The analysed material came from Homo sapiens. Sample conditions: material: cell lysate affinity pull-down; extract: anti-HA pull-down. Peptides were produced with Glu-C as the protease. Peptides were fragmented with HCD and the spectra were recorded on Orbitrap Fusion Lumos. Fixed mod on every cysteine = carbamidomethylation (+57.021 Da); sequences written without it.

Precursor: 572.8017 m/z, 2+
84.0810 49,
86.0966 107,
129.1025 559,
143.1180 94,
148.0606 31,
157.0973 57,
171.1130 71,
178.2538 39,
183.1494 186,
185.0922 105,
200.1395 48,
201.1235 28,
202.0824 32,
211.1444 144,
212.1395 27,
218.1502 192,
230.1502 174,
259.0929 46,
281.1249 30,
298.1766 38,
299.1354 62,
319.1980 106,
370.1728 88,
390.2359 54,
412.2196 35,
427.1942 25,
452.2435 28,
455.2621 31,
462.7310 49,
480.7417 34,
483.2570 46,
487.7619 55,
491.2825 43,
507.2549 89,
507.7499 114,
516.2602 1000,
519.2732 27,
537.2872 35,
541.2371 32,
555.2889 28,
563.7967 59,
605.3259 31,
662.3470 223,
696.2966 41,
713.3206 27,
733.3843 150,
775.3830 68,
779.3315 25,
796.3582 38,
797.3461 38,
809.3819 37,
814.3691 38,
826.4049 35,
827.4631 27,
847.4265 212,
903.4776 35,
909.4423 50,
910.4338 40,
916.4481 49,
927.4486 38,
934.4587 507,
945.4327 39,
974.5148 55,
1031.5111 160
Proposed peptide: LPSNAGNTATKA (confidence 99%)
Molecular formula: C47H81N15O18; Calculated mass: 1143.5884 Da; Precursor error: +0.4 ppm; Explained intensity: 75%; Taxon: Homo sapiens; Residues whose order the peaks leave open: K11-A12
Assignments: 218.1502 = y_2+, 319.1980 = y_3+, 390.2359 = y_4+, 491.2825 = y_5+, 605.3259 = y_6+, 662.3470 = y_7+, 733.3843 = y_8+, 847.4265 = y_9+, 934.4587 = y_10+, 1031.5111 = y_11+, 516.2602 = y_11++, 211.1444 = b_2+, 298.1766 = b_3+, 412.2196 = b_4+, 483.2570 = b_5+, 826.4049 = b_9+, 927.4486 = b_10+, 200.1395 = y_2-H2O+, 201.1235 = y_2-NH3+, 916.4481 = y_10-H2O+, 507.2549 = y_11-H2O++, 507.7499 = y_11-NH3++, 809.3819 = b_9-NH3+, 909.4423 = b_10-H2O+, 910.4338 = b_10-NH3+, 519.2732 = b_11-H2O++, 183.1494 = a_2+, 455.2621 = a_5+, 563.7967 = precursor-H2O++, 157.0973 = internal-PS-CO, 185.0922 = internal-PS, 202.0824 = internal-SN, 212.1395 = internal-TK-H2O, 230.1502 = internal-TK, 281.1249 = internal-PSN-H2O, 299.1354 = internal-PSN, 370.1728 = internal-PSNA, 427.1942 = internal-PSNAG, 541.2371 = internal-PSNAGN, 84.0810 = immonium K-NH3, 86.0966 = immonium L/I